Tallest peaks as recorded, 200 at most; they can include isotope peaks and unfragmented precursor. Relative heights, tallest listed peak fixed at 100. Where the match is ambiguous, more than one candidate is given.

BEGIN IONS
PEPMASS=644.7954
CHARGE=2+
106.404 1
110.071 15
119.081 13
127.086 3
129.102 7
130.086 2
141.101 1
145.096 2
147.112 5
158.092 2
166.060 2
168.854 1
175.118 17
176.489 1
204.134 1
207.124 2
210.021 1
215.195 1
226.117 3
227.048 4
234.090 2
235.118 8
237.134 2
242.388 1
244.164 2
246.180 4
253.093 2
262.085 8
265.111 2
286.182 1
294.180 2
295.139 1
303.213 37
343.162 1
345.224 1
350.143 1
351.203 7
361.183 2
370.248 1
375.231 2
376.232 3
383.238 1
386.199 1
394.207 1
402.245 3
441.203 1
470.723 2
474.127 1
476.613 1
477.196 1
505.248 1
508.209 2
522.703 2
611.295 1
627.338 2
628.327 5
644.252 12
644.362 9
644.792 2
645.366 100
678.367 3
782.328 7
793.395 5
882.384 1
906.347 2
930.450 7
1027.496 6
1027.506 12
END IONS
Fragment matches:
y1 147.11
y2 246.18
y3 383.24
y6 678.37
y7 793.40
y8 930.45
y9 1027.51
b2 262.09
b8 906.35
y1-H2O 129.10
y1-NH3 130.09
y9-H2O^2+ 505.25
a2 234.09
parent^2+ 644.79
PHD internal 350.14
imm H 110.07
Best candidate: TC[Carbamidomethyl]PHDASHHVK
Confidence: 99%
Molecular formula: C53H81N19O17S; Calculated mass: 1287.5779 Da; Precursor mass error: -1.2 ppm; Share of listed intensity explained: 21%; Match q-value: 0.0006; Observed mass: 1287.576 Da

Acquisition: Proteolytic enzyme: trypsin. Spectra from Q Exactive. These are deconvoluted peaks, so an ion of higher charge, the precursor included, can appear at its 1+ m/z.